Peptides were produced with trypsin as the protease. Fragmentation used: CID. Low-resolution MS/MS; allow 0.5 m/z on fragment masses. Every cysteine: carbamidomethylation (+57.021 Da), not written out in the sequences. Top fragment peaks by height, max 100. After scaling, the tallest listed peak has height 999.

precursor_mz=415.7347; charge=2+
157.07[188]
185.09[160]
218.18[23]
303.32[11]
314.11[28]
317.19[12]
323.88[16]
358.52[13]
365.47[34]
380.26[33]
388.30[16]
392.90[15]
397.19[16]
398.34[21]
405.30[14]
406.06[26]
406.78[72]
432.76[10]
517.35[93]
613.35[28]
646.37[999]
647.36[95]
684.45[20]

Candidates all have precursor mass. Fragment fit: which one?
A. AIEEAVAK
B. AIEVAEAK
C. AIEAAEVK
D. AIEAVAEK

Best fit: A

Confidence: almost certain, 99%
Assigned peaks: 646.37 -> y6; 157.07 -> a2; 185.09 -> b2; 647.36 -> y6 M+1; 517.35 -> y5; 406.78 -> p-H2O++; 380.26 -> y7++; 314.11 -> b3; 613.35 -> b6; 218.18 -> y2; 684.45 -> b7